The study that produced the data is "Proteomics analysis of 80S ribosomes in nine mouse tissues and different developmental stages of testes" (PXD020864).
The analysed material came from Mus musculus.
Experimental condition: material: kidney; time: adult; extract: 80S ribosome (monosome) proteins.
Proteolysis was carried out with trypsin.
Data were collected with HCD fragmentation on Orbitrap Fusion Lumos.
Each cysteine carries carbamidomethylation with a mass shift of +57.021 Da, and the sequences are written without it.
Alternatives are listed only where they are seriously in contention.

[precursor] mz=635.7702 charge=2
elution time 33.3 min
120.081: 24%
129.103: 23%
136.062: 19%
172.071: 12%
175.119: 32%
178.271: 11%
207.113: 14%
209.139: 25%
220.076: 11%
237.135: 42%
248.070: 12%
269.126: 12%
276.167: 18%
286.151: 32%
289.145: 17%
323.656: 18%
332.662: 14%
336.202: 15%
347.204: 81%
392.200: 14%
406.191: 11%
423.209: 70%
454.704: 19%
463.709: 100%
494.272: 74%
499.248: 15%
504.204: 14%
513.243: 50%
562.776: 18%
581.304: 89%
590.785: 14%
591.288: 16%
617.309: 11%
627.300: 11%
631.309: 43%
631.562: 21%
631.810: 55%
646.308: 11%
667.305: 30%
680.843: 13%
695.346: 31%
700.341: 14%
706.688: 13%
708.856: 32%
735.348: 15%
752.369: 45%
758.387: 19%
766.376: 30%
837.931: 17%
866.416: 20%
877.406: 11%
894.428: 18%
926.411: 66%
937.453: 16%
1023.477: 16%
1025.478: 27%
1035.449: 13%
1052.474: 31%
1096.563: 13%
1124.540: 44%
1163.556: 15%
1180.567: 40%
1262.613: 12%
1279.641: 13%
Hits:
* CSEQVEDFTR, 90%
Chemical formula: C51H79N15O21S; Theoretical neutral mass: 1269.5296 Da; Precursor mass error: -2.9 ppm; Matched intensity: 12%; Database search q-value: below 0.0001; Species: Mus musculus
Interpreted peaks: 175.119 is y(1); 667.305 is y(5); 766.376 is y(6); 120.081 is imm F; 894.428 is y(7); 276.167 is y(2); 1023.477 is y(8); 248.070 is b(2); 877.406 is y(7)-NH3; 220.076 is a(2)
Probably mixed in: ERHPGSFDVVHVKDANGNSFATR [z=4] - 286.151 is b(2); 347.204 is y(3); 423.209 is b(3); 494.272 is y(4); 581.304 is y(5); 695.346 is y(6); 752.369 is y(7); 866.416 is y(8); 926.411 is b(8); 937.453 is y(9); 1025.478 is b(9); 1052.474 is y(10); 1180.567 is y(11); 1279.641 is y(12)